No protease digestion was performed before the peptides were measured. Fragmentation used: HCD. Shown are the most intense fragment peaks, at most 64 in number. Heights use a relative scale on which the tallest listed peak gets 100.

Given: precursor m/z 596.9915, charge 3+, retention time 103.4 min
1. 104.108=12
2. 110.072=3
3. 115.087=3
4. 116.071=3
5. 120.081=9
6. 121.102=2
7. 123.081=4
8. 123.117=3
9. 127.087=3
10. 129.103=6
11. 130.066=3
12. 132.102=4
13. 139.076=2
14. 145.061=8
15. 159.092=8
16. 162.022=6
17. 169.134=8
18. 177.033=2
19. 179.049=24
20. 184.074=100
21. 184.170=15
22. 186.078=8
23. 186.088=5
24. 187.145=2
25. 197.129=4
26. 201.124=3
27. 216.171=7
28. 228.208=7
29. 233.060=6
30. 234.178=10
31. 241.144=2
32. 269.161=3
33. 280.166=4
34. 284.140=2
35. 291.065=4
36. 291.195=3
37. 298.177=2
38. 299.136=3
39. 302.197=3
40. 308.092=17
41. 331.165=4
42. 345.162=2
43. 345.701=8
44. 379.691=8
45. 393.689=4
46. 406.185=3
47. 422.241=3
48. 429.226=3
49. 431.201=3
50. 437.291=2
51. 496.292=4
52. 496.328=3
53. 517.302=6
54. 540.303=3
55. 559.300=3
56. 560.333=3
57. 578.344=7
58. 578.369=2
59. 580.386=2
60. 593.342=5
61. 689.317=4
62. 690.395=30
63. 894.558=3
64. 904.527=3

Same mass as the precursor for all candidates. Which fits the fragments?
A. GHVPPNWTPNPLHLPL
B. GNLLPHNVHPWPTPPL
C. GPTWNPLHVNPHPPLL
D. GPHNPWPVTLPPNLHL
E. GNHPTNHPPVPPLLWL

(D)
Per candidate, the matched b and y ions number 1 for A, 1 for B, 1 for C, 11 for D and 2 for E.

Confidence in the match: 0.99
Explained peaks:
110.07,imm(H)
127.09,a2+
132.10,y1+
159.09,imm(W)
269.16,y2+
345.16,b6++
345.70,y6++
393.69,b7++
406.19,b4+
496.29,y4+
593.34,y5+
689.32,b6+
690.40,y6+
904.53,y8+